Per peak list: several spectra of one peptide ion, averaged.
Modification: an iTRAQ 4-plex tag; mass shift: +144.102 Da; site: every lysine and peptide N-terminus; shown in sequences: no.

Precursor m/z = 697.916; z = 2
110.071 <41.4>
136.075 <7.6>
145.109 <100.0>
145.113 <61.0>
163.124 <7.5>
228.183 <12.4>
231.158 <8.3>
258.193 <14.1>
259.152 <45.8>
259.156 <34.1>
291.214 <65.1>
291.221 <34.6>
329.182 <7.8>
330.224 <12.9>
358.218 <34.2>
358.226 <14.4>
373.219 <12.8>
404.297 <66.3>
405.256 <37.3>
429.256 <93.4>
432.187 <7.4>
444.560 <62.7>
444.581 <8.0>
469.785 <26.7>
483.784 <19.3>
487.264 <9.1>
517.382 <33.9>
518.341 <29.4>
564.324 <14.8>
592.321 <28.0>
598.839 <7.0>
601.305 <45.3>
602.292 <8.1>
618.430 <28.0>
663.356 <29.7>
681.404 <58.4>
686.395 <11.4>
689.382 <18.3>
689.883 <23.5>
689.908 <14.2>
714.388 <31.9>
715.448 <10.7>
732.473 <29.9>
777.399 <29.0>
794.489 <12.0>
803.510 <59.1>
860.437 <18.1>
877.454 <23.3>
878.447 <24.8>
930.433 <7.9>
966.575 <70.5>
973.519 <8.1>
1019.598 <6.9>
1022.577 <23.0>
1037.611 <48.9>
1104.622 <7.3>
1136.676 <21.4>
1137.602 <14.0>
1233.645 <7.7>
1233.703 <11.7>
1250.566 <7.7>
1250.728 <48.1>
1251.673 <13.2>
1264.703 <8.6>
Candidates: {"NVAYANTIIK": 0.99}
Calculated monoisotopic mass: 1393.8173 Da | Share of listed intensity explained: 53%
Ion assignments: tag ion = 145.109; b3 = 429.256; y7 = 966.575; y2 = 404.297; y1 = 291.214; y6 = 803.510; y8 = 1037.611; b1 = 259.152; b2 = 358.218; y3 = 517.382; y5 = 732.473; b5 = 663.356; b6 = 777.399; b4 = 592.321; y4 = 618.430; b7 = 878.447; y9 = 1136.676; b7-18 = 860.437; a4 = 564.324; y5-17^2+ = 358.226; a2 = 330.224; y5-17 = 715.448; a1 = 231.158; b8-18 = 973.519; internal-NTI = 329.182; immonium Y = 136.075; b9 = 1104.622; y8-18 = 1019.598

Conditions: Species: Plasmodium falciparum. The experiment used HCD for fragmentation.